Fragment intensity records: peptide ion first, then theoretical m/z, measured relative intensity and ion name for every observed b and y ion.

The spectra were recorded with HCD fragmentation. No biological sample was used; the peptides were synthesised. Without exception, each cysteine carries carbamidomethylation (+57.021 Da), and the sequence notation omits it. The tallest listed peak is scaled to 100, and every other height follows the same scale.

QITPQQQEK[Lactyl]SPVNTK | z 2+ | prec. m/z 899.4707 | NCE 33
147.113 17 y1+
242.150 43 b2+
248.160 28 y2+
343.198 40 b3+
362.203 54 y3+
461.272 8 y4+
558.325 100 y5+
645.357 53 y6+
728.376 57 y12++
778.899 25 y13++
845.473 35 y7+
974.515 31 y8+
1102.574 27 y9+
1230.632 33 y10+
1358.691 10 y11+
1455.744 65 y12+
1556.792 16 y13+

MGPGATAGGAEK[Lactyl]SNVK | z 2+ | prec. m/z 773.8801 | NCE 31
147.113 36 y1+
189.069 8 b2+
246.181 7 y2+
286.122 13 b3+
343.143 14 b4+
360.224 9 y3+
414.181 28 b5+
447.256 30 y4+
481.251 1 y9++
515.228 9 b6+
567.293 9 y11++
586.265 6 b7+
594.272 2 b13++
602.812 1 y12++
643.287 3 b8+
647.372 16 y5+
679.849 69 y14++
700.308 1 b9+
708.360 29 y15++
771.345 2 b10+
776.415 13 y6+
847.452 12 y7+
900.388 1 b11+
904.473 30 y8+
961.495 100 y9+
1032.532 75 y10+
1100.504 1 b12+
1133.580 74 y11+
1204.617 14 y12+
1261.638 21 y13+
1301.579 1 b14+
1358.691 2 y14+
1415.713 5 y15+

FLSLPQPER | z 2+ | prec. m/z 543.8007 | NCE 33
175.119 13 y1+
261.160 25 b2+
304.162 2 y2+
313.666 9 y5++
348.192 16 b3+
370.208 1 y6++
401.214 12 y3+
461.276 3 b4+
529.273 3 y4+
626.326 100 y5+
739.410 12 y6+
826.442 91 y7+
939.526 6 y8+

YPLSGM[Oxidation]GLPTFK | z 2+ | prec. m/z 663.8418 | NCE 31
147.113 64 y1+
261.123 61 b2+
294.181 18 y2+
374.207 43 b3+
395.229 7 y3+
492.282 61 y4+
582.310 100 y11++
605.366 6 y5+
662.387 22 y6+
665.296 2 b6+
722.318 8 b7+
835.402 33 b8+
866.444 16 y8+
953.476 54 y9+
1033.502 6 b10+
1066.560 27 y10+

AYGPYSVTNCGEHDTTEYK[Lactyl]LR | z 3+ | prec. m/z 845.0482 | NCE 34
175.119 40 y1+
235.108 40 b2+
288.203 21 y2+
292.129 20 b3+
389.182 3 b4+
488.319 25 y3+
617.807 30 y9++
651.382 47 y4+
710.839 13 y11++
780.425 28 y5+
826.836 5 b15++
881.473 33 y6+
953.436 6 b9+
982.520 81 y7+
1097.547 100 y8+
1150.018 21 y19++
1180.013 10 b20++
1234.606 90 y9+
1363.649 15 y10+
1420.670 50 y11+

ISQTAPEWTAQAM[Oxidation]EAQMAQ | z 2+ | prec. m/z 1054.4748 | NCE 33
147.076 100 y1+
201.123 12 b2+
218.114 80 y2+
329.182 19 b3+
349.154 28 y3+
430.230 11 b4+
477.213 21 y4+
501.267 38 b5+
1607.683 10 y14+

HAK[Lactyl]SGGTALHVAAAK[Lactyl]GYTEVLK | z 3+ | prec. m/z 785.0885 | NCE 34
147.113 28 y1+
209.103 37 b2+
260.197 26 y2+
359.265 10 y3+
391.693 5 b8++
409.219 13 b3+
488.308 5 y4+
516.765 93 b10++
566.299 35 b11++
589.356 7 y5+
601.817 27 b12++
637.336 21 b13++
672.855 14 b14++
711.342 5 b7+
729.901 7 y13++
772.913 9 b15++
782.379 31 b8+
801.423 20 b16++
809.440 26 y7+
882.955 7 b17++
895.463 100 b9+
933.479 4 b18++
998.000 10 b19++
1009.556 19 y8+
1032.522 5 b10+
1073.081 9 y20++
1080.594 22 y9+
1108.600 5 y21++
1131.591 4 b11+
1151.631 27 y10+
1222.668 53 y11+
1321.736 21 y12+
1344.702 6 b14+
1458.795 7 y13+

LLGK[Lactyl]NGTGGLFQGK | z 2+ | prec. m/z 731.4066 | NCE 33
147.113 40 y1+
204.134 71 y2+
227.175 50 b2+
332.193 38 y3+
479.261 47 y4+
484.313 12 b4+
589.812 7 y11++
592.345 6 y5+
649.367 23 y6+
706.388 57 y7+
807.436 27 y8+
864.457 72 y9+
978.500 100 y10+
1178.616 12 y11+
1235.638 72 y12+

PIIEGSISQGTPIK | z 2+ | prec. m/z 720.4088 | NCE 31
147.113 24 y1+
211.144 100 b2+
260.197 7 y2+
324.228 13 b3+
357.250 24 y3+
453.271 14 b4+
458.297 7 y4+
494.277 1 y10++
510.292 4 b5+
515.319 8 y5+
558.798 1 y11++
597.324 3 b6+
643.377 3 y6+
710.408 1 b7+
730.409 14 y7+
797.440 1 b8+
843.493 7 y8+
925.499 1 b9+
930.525 8 y9+
987.547 42 y10+
1083.568 4 b11+
1116.589 43 y11+
1229.674 44 y12+
1342.758 2 y13+

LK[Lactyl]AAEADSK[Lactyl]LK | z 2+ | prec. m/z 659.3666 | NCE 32
147.113 10 y1+
260.197 6 y2+
314.207 69 b2+
385.245 34 b3+
456.282 6 b4+
460.313 5 y3+
467.248 1 y8++
547.345 14 y4+
585.324 2 b5+
586.314 2 b10++
602.825 12 y10++
656.361 1 b6+
662.372 9 y5+
733.409 18 y6+
771.388 1 b7+
858.420 3 b8+
862.452 22 y7+
933.489 43 y8+
1004.526 100 y9+
1058.536 2 b9+
1171.620 1 b10+
1204.642 6 y10+

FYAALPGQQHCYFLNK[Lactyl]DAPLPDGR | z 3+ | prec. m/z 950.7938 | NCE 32
175.119 23 y1+
232.140 85 y2+
311.139 71 b2+
327.682 1 y6++
347.167 5 y3+
363.201 1 y7++
382.176 100 b3+
444.220 51 y4+
453.213 46 b4+
557.304 4 y5+
566.297 19 b5+
654.357 59 y6+
663.350 1 b6+
718.824 2 b12++
720.372 6 b7+
725.394 62 y7+
789.402 2 y13++
840.421 42 y8+
848.430 2 b8+
848.901 1 b14++
937.946 7 y15++
976.489 1 b9+
1005.980 1 b16++
1040.537 23 y9+
1099.012 3 b18++
1113.548 1 b10+
1143.042 2 y19++
1154.580 31 y10+
1267.664 7 y11+
1270.621 2 y22++
1414.733 5 y12+
1577.796 15 y13+
1874.885 1 y15+

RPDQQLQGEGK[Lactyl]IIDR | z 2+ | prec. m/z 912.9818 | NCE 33
175.119 100 y1+
254.161 34 b2+
290.146 6 y2+
369.188 85 b3+
497.247 6 b4+
625.305 5 b5+
655.328 9 b11++
738.389 6 b6+
773.452 23 y6+
834.931 6 y14++
866.448 8 b7+
923.469 4 b8+
959.516 12 y8+
1052.512 18 b9+
1087.574 8 y9+
1109.533 7 b10+
1200.658 7 y10+
1309.650 15 b11+
1422.734 13 b12+
1456.775 65 y12+
1571.802 21 y13+
1650.845 49 b14+
1668.855 15 y14+

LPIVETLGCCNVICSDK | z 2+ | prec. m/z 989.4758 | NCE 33
147.113 15 y1+
211.144 100 b2+
324.228 27 b3+
349.172 19 y3+
509.202 61 y4+
552.339 10 b5+
622.286 30 y5+
653.387 11 b6+
1155.459 13 y9+
1212.481 57 y10+
1325.565 14 y11+
1426.612 30 y12+
1555.655 21 y13+
1654.723 17 y14+